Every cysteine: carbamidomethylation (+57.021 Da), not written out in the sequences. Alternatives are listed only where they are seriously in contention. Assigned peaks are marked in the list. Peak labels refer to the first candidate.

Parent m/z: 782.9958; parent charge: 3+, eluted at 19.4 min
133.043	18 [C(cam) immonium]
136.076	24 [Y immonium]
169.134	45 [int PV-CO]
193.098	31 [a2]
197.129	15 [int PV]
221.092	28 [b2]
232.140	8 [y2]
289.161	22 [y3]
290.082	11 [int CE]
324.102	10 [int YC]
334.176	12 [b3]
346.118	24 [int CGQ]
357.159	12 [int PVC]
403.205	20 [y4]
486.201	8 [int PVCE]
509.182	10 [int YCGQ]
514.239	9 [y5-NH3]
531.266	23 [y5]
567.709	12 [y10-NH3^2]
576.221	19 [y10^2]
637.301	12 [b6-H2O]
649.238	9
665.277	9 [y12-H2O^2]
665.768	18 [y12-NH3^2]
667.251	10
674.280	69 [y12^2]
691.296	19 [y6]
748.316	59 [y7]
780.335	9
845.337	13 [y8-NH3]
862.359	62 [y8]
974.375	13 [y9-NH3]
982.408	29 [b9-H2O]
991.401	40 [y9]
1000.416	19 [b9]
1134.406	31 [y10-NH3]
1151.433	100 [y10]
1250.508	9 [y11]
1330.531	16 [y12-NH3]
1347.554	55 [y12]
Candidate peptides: {"GYIGTYCGQPVCENGCQNGGR": "almost certain"}
Calculated mass: 2345.9576 Da
Precursor error: +3.4 ppm
Matched intensity: 97%
Bond coverage: 13 of 20
Protein: Fibrillin-2 (FBN2, P35556)
Neutral mass: 2345.966 Da

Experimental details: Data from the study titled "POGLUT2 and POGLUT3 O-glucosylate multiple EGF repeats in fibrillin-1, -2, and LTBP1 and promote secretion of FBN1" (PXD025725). The sample analysed here came from Homo sapiens. The proteins had been digested by trypsin. MS2 spectra: HCD, acquired on Q Exactive.